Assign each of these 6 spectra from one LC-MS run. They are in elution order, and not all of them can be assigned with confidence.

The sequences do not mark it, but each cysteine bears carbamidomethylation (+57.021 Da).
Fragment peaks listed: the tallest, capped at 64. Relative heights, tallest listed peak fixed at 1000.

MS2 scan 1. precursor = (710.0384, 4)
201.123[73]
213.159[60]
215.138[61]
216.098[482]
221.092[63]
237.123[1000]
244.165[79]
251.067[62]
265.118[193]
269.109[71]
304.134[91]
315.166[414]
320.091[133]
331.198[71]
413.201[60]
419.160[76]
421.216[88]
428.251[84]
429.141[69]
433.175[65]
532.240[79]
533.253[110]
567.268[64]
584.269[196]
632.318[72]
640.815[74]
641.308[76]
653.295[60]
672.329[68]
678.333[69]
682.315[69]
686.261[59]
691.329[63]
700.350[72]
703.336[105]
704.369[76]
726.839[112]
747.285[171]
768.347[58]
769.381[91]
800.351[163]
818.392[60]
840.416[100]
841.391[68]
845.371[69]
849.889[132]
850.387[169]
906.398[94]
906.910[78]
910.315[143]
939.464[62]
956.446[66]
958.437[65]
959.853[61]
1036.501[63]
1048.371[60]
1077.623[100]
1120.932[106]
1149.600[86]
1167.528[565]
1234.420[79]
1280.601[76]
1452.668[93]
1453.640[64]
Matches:
1. TYYGIPSHVYSGDYGEGCHGAHCSY | 90%
PTMs: only the fixed ones | Theoretical neutral mass: 2836.1282 Da | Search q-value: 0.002 | Measured neutral mass: 2836.124 Da | Termini: one end was not made by the enzyme | Order taken from the database: T1-Y2, Y3-I5, P6-H8, Y10-Y14, G15-E16, G17-H22, S24-Y25
Labelled peaks: 237.123 (a2), 265.118 (b2), 269.109 (y2), 421.216 (internal-PSHV), 429.141 (y3), 747.285 (y20+++), 910.315 (y16++), 959.853 (y17++), 1048.371 (y9), 1234.420 (y11)

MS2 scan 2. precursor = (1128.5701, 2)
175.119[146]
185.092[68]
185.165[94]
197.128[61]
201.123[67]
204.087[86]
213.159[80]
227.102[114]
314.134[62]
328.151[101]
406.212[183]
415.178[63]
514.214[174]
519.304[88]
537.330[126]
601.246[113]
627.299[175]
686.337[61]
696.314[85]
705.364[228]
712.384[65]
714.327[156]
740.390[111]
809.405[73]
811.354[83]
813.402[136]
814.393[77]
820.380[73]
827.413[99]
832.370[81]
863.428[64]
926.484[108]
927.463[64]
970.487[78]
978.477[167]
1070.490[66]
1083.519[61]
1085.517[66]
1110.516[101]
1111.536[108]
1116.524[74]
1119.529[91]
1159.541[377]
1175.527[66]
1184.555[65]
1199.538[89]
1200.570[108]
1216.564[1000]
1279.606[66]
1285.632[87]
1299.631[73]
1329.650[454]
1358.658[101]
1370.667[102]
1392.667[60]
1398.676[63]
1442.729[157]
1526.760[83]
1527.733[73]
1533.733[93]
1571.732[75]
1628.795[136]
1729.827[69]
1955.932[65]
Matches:
1. VISPETGEILGPNQDGEICVK as its M+1 isotope | 99%
PTMs: only the fixed ones | Theoretical neutral mass: 2254.1151 Da | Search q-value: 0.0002 | Measured neutral mass: 2255.126 Da (M+1 peak) | Order taken from the database: V1-I2, P4-E5, G7-E8, P12-Q14, G16-E17, C19-K21
Labelled peaks: 185.092 (internal-SP), 185.165 (a2), 201.123 (internal-IS), 213.159 (b2), 227.102 (internal-PE), 314.134 (internal-SPE), 328.151 (internal-PET), 406.212 (y3), 514.214 (internal-PETGE), 519.304 (y4), 627.299 (internal-PETGEI), 705.364 (y6), 813.402 (b8), 820.380 (y7), 926.484 (b9), 978.477 (y18++), 1159.541 (y10), 1199.538 (y11-NH3), 1216.564 (y11), 1329.650 (y12), 1442.729 (y13), 1533.733 (b15-NH3), 1628.795 (y15), 1729.827 (y16), 1955.932 (y18)

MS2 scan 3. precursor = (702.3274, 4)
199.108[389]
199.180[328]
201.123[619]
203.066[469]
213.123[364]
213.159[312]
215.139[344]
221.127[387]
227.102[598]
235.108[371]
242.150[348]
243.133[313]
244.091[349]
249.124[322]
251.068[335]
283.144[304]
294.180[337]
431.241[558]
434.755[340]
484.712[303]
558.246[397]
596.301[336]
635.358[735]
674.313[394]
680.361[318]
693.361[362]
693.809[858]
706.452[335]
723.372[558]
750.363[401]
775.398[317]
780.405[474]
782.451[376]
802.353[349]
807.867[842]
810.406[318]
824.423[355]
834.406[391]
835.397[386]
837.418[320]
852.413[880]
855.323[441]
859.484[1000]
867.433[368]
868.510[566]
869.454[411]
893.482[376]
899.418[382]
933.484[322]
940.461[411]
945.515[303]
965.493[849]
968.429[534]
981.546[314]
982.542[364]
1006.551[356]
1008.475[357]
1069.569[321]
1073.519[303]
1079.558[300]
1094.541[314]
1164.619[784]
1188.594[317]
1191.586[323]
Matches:
1. SDFSSTNWM(+15.99)LAGHWEGNPNIIHFK as its M+2 isotope | 75%
2. SDFSSTN(+0.98)WM(+15.99)LAGHWEGNPNIIHFK as its M+1 isotope | 10%
3. something else | 15%
The extra dalton could be deamidation or an isotope peak.
Measured neutral mass: 2805.280 Da (M+2 peak)
Labelled peaks (best match): 203.066 (b2), 294.180 (y2), 431.241 (y3), 434.755 (y7++), 810.406 (y14++), 868.510 (y7), 940.461 (y16++), 982.542 (y8)
Probable second peptide in the scan: DTSNHYHIFVGDLDPEIENEGLYK/4 at m/z 702.08, with 723.372 (y6), 852.413 (y7), 965.493 (y8), 1094.541 (y9), 1191.586 (y10)

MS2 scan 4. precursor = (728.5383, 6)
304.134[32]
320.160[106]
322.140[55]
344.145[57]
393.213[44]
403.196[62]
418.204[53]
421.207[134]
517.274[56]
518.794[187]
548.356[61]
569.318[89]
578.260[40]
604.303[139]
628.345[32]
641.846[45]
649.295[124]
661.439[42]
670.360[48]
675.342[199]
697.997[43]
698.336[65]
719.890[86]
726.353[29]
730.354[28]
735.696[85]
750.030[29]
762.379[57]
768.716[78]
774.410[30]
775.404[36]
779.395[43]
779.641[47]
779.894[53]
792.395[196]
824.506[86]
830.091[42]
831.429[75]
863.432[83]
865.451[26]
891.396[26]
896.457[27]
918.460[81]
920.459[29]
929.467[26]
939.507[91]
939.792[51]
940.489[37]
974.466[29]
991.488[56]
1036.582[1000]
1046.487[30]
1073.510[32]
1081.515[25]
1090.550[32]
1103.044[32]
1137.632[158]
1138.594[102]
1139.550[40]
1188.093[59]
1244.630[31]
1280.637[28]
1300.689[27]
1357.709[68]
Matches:
1. KHEAFESDLAAHQDRVEQIVAIAQELNALGYSGVASVNER as its M+1 isotope | 85%
2. something else | 15%
PTMs: none | Theoretical neutral mass: 4364.1785 Da | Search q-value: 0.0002 | Measured neutral mass: 4365.186 Da (M+1 peak) | Order taken from the database: K1-Q18, A23-Q24, L26-G30, N38-R40
Labelled peaks: 418.204 (y3), 421.207 (internal-LGYS), 517.274 (y4), 604.303 (y5), 675.342 (y6), 697.997 (b18+++), 698.336 (b18+++ isotope), 735.696 (b19+++), 768.716 (b20+++), 774.410 (y7), 775.404 (y15++), 792.395 (b21+++), 830.091 (b22+++), 831.429 (y8), 896.457 (b24+++), 918.460 (y9), 1046.487 (b18++), 1081.515 (y10), 1103.044 (b19++), 1188.093 (b21++), 1244.630 (b22++)

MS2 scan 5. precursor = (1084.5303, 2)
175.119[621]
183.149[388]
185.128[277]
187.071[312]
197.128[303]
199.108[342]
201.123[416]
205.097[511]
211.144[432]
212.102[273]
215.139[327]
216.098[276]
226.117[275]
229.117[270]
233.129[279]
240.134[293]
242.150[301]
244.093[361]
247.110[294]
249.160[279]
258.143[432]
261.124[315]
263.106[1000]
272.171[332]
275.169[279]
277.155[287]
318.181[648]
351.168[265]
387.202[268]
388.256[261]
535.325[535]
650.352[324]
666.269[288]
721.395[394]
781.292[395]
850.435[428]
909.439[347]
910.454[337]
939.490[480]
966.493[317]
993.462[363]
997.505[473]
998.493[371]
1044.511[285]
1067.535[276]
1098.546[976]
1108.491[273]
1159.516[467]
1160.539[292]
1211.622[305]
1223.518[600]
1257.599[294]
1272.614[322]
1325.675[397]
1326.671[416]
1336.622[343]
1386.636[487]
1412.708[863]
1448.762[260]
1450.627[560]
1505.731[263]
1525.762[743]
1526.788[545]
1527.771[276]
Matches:
1. FGEGSYLSNITFEADFLQK as its M+2 isotope | 99%
PTMs: none | Theoretical neutral mass: 2165.0317 Da | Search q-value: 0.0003 | Measured neutral mass: 2167.046 Da (M+2 peak) | Order taken from the database: F1-G2, E3-L7, Q18-K19
Labelled peaks: 205.097 (b2), 244.093 (internal-GEG), 258.143 (y2-NH3), 275.169 (y2), 388.256 (y3), 535.325 (y4), 650.352 (y5), 721.395 (y6), 850.435 (y7), 997.505 (y8), 1098.546 (y9), 1211.622 (y10), 1325.675 (y11), 1326.671 (y11 isotope), 1412.708 (y12)

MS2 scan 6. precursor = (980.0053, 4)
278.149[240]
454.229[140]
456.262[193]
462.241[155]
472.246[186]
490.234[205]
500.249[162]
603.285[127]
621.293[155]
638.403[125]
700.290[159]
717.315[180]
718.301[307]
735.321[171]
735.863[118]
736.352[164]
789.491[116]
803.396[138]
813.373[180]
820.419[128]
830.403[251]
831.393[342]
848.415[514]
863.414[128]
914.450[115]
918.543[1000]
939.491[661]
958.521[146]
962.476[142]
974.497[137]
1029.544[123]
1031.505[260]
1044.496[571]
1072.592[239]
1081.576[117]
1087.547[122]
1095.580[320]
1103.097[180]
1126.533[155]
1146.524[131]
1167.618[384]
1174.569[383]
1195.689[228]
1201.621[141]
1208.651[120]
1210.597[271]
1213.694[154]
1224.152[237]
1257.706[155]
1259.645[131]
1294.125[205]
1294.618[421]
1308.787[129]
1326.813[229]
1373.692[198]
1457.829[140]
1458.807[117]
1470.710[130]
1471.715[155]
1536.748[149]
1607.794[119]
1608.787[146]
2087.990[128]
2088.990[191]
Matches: no confident match
Measured neutral mass: 3915.992 Da

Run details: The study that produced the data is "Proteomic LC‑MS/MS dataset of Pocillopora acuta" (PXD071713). The sample derives from Pocillopora acuta. The study asks which coral proteins change at the onset of metamorphosis, from swimming planula to the metamorphosis-committed settler (stage 4). Pools of larvae from distinct brooding Pocillopora acuta parent colonies were sampled at both stages to consider maternal carry-over effects. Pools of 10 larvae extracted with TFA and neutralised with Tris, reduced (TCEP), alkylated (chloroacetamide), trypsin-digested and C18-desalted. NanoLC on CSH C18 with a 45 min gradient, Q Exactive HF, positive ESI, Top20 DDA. Conditions of this sample: material: whole larvae (pool of 10); time: stage 4 settler. Digestion of the proteins employed trypsin. MS instrument: Q Exactive HF | fragmentation: HCD.